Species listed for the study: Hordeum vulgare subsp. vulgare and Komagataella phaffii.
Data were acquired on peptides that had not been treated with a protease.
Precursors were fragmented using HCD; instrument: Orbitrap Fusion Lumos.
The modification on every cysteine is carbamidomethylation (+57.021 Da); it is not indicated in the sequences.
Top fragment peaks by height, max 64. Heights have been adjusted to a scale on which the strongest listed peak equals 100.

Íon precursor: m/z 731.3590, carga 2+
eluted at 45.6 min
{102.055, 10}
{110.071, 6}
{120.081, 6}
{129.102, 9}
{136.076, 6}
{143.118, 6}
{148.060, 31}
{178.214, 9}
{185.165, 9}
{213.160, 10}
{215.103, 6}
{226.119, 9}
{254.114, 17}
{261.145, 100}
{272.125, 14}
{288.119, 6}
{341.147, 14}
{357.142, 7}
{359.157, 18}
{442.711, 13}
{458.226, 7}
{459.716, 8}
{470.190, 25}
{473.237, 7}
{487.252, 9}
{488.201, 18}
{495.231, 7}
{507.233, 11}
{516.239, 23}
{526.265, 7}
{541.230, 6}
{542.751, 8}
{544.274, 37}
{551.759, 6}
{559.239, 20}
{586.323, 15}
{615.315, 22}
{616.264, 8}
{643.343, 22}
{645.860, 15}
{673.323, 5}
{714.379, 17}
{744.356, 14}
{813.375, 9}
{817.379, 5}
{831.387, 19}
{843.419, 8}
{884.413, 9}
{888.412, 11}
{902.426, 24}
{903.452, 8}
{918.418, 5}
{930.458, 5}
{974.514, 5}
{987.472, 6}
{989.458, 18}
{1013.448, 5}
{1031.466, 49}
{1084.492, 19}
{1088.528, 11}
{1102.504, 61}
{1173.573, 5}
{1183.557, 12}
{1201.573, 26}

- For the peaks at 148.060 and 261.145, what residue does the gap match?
  The gap equals 113.085 and corresponds to leucine or isoleucine (L/I), which has a residue mass of 113.084.

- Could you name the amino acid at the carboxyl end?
  E = glutamate.

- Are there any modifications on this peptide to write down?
  Yes, report acetylation on the N-terminus.

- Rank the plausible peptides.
  [+42.0106]-ATGSEAGKSAEAVLE, confident

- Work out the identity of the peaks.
  y1 148.060 | y2 261.145 | y10 974.514 | b2 215.103 | b3 272.125 | b4 359.157 | b5 488.201 | b6 559.239 | b7 616.264 | b8 744.356 | b9 831.387 | b10 902.426 | b11 1031.466 | b11^2 516.239 | b12 1102.504 | b12^2 551.759 | b13 1201.573 | y12-NH3 1173.573 | y13-H2O^2 615.315 | b3-H2O 254.114 | b4-H2O 341.147 | b5-H2O 470.190 | b6-H2O 541.230 | b9-H2O 813.375 | b10-H2O 884.413 | b10-H2O^2 442.711 | b11-H2O 1013.448 | b11-H2O^2 507.233 | b12-H2O 1084.492 | b12-H2O^2 542.751 | b13-H2O 1183.557 | int VL-CO 185.165 | int VL 213.160 | int SEA 288.119 | immonium E 102.055